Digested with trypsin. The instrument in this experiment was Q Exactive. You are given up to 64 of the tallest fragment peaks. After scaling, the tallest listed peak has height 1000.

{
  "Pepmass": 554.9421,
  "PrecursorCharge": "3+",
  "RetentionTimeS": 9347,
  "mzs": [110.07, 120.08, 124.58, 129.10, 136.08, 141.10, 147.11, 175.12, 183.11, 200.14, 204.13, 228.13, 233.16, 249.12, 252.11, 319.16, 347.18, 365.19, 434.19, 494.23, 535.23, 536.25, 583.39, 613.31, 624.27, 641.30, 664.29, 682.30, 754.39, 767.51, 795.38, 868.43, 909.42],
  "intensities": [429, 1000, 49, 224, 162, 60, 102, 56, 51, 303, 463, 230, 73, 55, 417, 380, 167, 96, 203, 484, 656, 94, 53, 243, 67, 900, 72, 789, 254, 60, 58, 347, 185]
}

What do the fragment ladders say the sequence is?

Precursor m/z 554.9421 at 3+ works out to 1661.804 Da neutral mass.

The y series is read from the C-terminus and starts from water plus a proton (19.018):
y1 147.11: +128.09 = K
y2 204.13: +57.02 = G
y3 319.16: +115.03 = D
y4 434.19: +115.03 = D
y5 535.23: +101.04 = T
y6 682.30: +147.07 = F
y7 795.38: +113.08 = L/I
y8 909.42: +114.04 = N
From the end of the y ladder to the whole peptide (MH+): 753.39 = an unassigned stretch

The b-ion series, read from the N-terminus, with a start of 1.007 (one proton):
b2 252.11: +251.10 = maybe H + N; order not shown
b3 365.19: +113.08 = L/I
b4 494.23: +129.04 = E
b5 641.30: +147.07 = F
b6 754.39: +113.09 = L/I
b7 868.43: +114.04 = N

What the steps support is (251.10 Da)LEFLNLFTDDGK; they leave the rest open. Leu and Ile weigh the same, so both are written L.

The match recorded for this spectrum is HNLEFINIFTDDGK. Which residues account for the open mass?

- HN: calculated 251.102, observed 251.10
The whole peptide comes to 1661.805 Da, against 1661.804 measured.

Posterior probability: 0.99
Peak labels: immonium H = 110.07; immonium F = 120.08; y1-H2O = 129.10; y1 = 147.11; internal NL-CO = 200.14; y2 = 204.13; internal NL = 228.13; internal FT = 249.12; b2 = 252.11; y3 = 319.16; b3-H2O = 347.18; b3 = 365.19; y4 = 434.19; b4 = 494.23; y5 = 535.23; a5 = 613.31; b5-NH3 = 624.27; b5 = 641.30; y6-H2O = 664.29; y6 = 682.30; b6 = 754.39; y7 = 795.38; b7 = 868.43; y8 = 909.42